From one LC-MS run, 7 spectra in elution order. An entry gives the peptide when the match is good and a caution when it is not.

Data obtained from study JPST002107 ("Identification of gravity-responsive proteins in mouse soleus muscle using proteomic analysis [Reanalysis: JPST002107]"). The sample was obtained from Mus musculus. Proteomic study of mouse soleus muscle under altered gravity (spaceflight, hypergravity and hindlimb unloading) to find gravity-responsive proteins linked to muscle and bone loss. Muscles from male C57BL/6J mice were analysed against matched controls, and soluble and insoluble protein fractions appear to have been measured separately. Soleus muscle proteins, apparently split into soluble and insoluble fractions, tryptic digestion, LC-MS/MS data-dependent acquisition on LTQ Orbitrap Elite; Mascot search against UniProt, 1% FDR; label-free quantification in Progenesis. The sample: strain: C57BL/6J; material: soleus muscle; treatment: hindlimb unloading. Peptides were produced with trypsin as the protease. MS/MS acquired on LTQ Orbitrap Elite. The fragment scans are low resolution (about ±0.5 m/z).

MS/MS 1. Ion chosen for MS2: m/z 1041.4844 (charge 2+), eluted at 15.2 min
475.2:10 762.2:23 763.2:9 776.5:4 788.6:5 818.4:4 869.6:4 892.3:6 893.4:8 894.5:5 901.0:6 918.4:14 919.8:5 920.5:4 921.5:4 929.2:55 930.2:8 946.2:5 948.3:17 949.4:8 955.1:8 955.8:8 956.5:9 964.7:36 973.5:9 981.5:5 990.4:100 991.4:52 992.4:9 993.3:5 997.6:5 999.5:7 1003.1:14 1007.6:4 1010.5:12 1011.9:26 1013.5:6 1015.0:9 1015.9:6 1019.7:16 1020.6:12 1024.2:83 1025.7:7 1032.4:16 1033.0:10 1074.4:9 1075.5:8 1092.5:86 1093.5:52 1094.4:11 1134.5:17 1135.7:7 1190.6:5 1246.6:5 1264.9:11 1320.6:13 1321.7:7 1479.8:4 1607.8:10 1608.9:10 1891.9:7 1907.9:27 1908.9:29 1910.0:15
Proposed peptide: not identified
Observed mass: 2080.954 Da

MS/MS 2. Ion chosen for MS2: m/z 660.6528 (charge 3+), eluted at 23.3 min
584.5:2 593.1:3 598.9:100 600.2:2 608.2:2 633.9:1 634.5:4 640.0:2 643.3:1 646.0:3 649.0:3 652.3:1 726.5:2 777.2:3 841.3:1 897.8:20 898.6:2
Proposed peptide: GEP(ox)GATGVQGPP(ox)GPAGEEGKR
Reliability: 35%
Could also be: another sequence or form (65%)
Observed mass: 1978.937 Da
Peaks accounted for: 598.9 [y19^3], 897.8 [y19^2], 777.2 [y16^2]

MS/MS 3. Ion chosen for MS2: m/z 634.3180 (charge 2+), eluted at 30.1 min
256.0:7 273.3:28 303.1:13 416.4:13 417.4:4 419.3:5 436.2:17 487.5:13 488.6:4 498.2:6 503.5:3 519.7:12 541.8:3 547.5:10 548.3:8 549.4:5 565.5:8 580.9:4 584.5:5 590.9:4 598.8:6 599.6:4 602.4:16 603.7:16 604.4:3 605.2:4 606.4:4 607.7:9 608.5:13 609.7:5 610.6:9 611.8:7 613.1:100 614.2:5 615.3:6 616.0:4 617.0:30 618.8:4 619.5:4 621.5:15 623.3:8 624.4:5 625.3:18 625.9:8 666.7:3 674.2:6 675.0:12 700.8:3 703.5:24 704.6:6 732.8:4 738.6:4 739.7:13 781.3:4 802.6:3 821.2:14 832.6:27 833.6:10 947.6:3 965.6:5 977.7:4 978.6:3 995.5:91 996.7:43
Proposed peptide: TK(carb)YETDAIQR
Reliability: 70%
Could also be: (carb)-TKYETDAIQR (20%)
Too few site-determining ions to place the modification firmly.
Observed mass: 1266.621 Da
Peaks accounted for for the leading candidate: 995.5 [y8], 996.7 [y8 13C], 273.3 [b2], 832.6 [y7], 703.5 [y6], 625.3 [p-18^2], 436.2 [b3], 602.4 [y5], 303.1 [y2], 416.4 [y3], 487.5 [y4], 833.6 [y7 13C], 547.5 [b9^2 or b4-18], 548.3 [b4-17], 565.5 [b4], 704.6 [y6 13C], 419.3 [b3-17], 965.6 [b8], 977.7 [y8-18], 488.6 [y4 13C], 417.4 [y3 13C], 947.6 [b8-18]

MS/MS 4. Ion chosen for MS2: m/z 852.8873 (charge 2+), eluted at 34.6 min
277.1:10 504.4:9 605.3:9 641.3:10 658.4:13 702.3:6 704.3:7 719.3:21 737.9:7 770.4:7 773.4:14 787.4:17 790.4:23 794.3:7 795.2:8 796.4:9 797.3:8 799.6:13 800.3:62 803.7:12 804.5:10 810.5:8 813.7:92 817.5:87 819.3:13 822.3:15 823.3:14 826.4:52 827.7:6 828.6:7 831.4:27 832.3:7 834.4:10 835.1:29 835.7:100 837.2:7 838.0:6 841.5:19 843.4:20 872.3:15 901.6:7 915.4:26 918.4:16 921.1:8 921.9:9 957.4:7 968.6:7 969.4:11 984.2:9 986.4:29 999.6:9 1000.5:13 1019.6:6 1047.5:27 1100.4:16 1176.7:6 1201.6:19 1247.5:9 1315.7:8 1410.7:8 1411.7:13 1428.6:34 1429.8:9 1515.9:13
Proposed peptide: QAEEAEEQANTQ(deam)LSR
Reliability: 90%
Could also be: none
Error: +0.1 ppm | Observed mass: 1703.760 Da
Peaks accounted for: 986.4 [b9], 1047.5 [y9], 915.4 [b8], 790.4 [y7], 719.3 [y6], 1201.6 [b11], 787.4 [b7], 918.4 [y8], 1100.4 [b10], 773.4 [y7-17], 969.4 [b9-17], 641.3 [b6-17], 1247.5 [y11], 605.3 [y5], 901.6 [y8-17], 968.6 [b9-18], 770.4 [b7-17], 702.3 [y6-17], 1176.7 [y10]

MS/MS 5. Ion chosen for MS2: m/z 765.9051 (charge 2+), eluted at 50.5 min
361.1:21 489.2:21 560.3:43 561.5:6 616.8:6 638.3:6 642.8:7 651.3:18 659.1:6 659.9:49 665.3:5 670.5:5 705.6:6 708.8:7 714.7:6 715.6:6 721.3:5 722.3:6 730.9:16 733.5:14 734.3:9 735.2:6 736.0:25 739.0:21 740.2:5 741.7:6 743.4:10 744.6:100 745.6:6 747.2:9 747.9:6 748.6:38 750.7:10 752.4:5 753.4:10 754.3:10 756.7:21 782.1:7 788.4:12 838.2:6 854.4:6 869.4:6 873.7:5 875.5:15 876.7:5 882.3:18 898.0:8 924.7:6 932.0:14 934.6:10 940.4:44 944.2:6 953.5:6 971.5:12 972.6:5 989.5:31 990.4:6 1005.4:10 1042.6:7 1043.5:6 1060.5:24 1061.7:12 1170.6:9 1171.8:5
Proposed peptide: VLSK(carb)ANSEVAQWR
Reliability: 80%
Could also be: (carb)-VLSKANSEVAQWR (10%)
Too few site-determining ions to place the modification firmly.
Observed mass: 1529.796 Da
Peaks accounted for for the leading candidate: 659.9 [y11^2], 560.3 [y4], 989.5 [y8], 1060.5 [y9], 756.7 [p-18^2], 361.1 [y2], 489.2 [y3], 875.5 [y7], 971.5 [b9], 788.4 [y6], 743.4 [b7], 1170.6 [b11], 1042.6 [b10], 990.4 [y8 13C], 953.5 [b9-18], 638.3 [b6-18], 561.5 [y4 13C], 854.4 [b8-18], 972.6 [b9 13C], 876.7 [y7 13C]

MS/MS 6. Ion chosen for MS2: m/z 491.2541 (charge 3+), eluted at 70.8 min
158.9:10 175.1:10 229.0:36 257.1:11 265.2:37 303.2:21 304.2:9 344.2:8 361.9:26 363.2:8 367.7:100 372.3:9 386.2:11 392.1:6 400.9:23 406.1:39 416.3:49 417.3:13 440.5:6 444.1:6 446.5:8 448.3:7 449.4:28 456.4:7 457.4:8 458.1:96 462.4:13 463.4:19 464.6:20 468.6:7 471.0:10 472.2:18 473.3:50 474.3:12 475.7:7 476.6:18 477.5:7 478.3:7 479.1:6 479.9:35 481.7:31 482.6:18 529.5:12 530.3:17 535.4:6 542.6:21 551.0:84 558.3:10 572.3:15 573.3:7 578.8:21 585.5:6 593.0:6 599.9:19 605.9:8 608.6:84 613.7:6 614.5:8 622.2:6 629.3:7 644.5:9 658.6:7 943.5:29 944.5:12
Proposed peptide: C(pyrocam)LDWNRDILKR
Reliability: 75%
Could also be: another sequence or form (25%)
Observed mass: 1470.740 Da
Peaks accounted for: 367.7 [y8^3], 458.1 [y7^2], 551.0 [y8^2], 608.6 [y9^2], 416.3 [y3], 265.2 [y4^2], 229.0 [a2], 943.5 [b7], 400.9 [y6^2], 303.2 [y2], 463.4 [b7-18^2], 472.2 [b7^2], 530.3 [a4], 417.3 [y3 13C], 944.5 [b7 13C], 529.5 [y4], 257.1 [b2], 175.1 [y1], 158.9 [imm. W], 558.3 [b4], 372.3 [b3], 644.5 [y5], 344.2 [a3], 585.5 [b9^2]

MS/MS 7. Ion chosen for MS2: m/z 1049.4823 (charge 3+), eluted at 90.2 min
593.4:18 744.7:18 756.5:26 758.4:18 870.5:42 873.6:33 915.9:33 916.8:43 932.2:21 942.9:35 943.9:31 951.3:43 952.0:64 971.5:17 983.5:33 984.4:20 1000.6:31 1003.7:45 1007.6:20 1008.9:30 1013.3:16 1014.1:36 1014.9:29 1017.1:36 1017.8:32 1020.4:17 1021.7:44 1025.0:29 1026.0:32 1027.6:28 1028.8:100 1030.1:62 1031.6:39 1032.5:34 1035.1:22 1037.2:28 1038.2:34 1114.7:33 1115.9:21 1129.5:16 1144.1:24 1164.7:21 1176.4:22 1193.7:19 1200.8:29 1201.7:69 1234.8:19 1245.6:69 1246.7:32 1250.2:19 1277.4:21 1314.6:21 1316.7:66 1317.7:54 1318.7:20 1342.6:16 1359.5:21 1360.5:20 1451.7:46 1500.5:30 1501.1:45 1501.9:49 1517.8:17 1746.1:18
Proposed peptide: (cam)-LTEDEVEKLMAGQEDSNGC(cam)INYEAFVK
Reliability: 20%
Could also be: LTED(cam)EVEKLMAGQEDSNGC(cam)INYEAFVK (15%); LTE(cam)DEVEKLMAGQEDSNGC(cam)INYEAFVK (15%); LTEDE(cam)VEKLMAGQEDSNGC(cam)INYEAFVK (15%); another sequence or form (35%)
Too few site-determining ions to place the modification firmly.
Observed mass: 3145.425 Da
Peaks accounted for for the leading candidate: 1245.6 [b10], 1501.9 [b13], 1501.1 [b26^2], 951.3 [y17^2], 870.5 [y7], 1017.1 [y18^2], 873.6 [b15^2 or b7], 1114.7 [b9], 983.5 [y8], 915.9 [y16^2], 1246.7 [b10 13C], 1200.8 [y10], 756.5 [y6], 1115.9 [b9 13C], 1314.6 [y11], 984.4 [y8 13C], 744.7 [b6], 593.4 [y5], 1746.1 [b15]